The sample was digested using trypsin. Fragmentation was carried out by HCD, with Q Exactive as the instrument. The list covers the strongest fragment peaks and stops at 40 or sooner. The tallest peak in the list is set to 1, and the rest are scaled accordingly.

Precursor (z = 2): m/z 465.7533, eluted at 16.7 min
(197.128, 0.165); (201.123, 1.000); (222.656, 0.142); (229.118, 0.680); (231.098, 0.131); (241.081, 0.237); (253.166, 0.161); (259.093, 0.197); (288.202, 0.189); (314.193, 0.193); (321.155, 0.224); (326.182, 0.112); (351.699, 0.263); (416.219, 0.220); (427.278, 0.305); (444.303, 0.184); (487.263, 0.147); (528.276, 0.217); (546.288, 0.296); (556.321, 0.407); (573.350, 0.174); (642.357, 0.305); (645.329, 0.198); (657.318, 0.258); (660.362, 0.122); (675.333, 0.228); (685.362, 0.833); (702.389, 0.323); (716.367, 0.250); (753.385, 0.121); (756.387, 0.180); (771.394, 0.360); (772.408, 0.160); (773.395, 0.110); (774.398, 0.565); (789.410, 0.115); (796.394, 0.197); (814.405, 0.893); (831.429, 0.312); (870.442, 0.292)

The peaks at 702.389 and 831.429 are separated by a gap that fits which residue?
The observed gap, 129.040, agrees with the residue mass of glutamate (E), 129.043.

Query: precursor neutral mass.
929.492 Da, the result of (m/z minus 1.00728) times 2.

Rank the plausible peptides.
* VEEELRR	firm, 98%

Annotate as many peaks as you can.
y3 (444.303); y4 (573.350); y5 (702.389); y5++ (351.699); y6 (831.429); y6++ (416.219); b2 (229.118); b6 (756.387); y2-NH3 (314.193); y3-NH3 (427.278); y4-NH3 (556.321); y5-NH3 (685.362); y6-NH3 (814.405); a2 (201.123); int EE-CO (231.098); int EE-H2O (241.081); int EE (259.093); int EELR (528.276)

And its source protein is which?
Transmembrane protein (LMXM_31_0330, E9B2F4), residues 1125 to 1131 (other genes whose proteins hold it: 2).

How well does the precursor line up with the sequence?
Error -1.1 ppm vs. calculated m/z 465.7538.